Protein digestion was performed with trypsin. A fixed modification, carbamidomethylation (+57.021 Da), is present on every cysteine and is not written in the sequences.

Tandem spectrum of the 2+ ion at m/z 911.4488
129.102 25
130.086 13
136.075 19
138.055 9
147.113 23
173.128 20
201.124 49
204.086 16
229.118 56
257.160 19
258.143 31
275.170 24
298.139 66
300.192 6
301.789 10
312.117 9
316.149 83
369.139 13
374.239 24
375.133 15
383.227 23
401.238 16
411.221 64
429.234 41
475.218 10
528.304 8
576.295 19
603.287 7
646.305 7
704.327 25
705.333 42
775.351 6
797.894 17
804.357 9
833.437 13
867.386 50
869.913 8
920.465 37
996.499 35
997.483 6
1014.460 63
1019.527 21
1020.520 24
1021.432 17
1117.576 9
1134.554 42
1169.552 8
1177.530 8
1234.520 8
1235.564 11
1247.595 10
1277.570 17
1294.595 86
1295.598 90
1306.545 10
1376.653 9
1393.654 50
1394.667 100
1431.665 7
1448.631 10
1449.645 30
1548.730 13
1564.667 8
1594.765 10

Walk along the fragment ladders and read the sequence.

The precursor m/z of 911.4488 at charge 2+ translates to a neutral mass of 1820.883 Da.

Starting from water plus a proton (19.018), the y series reads from the C-terminus:
y1 147.113: +128.095 = K
y2 275.170: +128.057 = Q
y3 374.239: +99.069 = V
y5 576.295: +202.056 = a gap that could be D + S
y6 705.333: +129.038 = E
y7 833.437: +128.104 = K
y8 920.465: +87.028 = S
y9 1019.527: +99.062 = V
y10 1134.554: +115.027 = D
y11 1294.595: +160.041 = C(+57.02)
y12 1393.654: +99.059 = V
Gap between the last y ion and the whole peptide (MH+): 428.24 = a stretch of undetermined residues

b ladder as read from the N-terminus, with a proton (1.007) as the base:
b2 229.118: +228.111 = a gap that could be D + L/I, or E + V, or M + P
b3 316.149: +87.031 = S
b4 429.234: +113.085 = L/I
b5 528.304: +99.070 = V
b(n) 1117.576: +589.272 = a stretch of undetermined residues

Together the steps give <gap 228.111>SLVCDVSKE<gap 202.056>VQK, with each open stretch written as its mass. Leu and Ile weigh the same, so both are written L.

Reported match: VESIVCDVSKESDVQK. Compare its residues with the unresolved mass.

The gap of 228.111 is VE, calculated 228.111.
The gap of 202.056 is SD, calculated 202.059.
Whole peptide: calculated 1820.883 Da, measured 1820.883.

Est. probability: 99%
Ion assignments: y1-H2O at 129.102, y1-NH3 at 130.086, y1 at 147.113, a2 at 201.124, b2 at 229.118, y2-H2O at 257.160, y2-NH3 at 258.143, y2 at 275.170, b3-H2O at 298.139, int SIV at 300.192, b3 at 316.149, y3 at 374.239, int VCD at 375.133, a4 at 401.238, b4-H2O at 411.221, b4 at 429.234, b5 at 528.304, y5 at 576.295, y6 at 705.333, y7 at 833.437, y8 at 920.465, y9 at 1019.527, b10 at 1117.576, y10 at 1134.554, y11-NH3 at 1277.570, y11 at 1294.595, y11 M+1 at 1295.598, y12-NH3 at 1376.653, y12 at 1393.654, b13 at 1448.631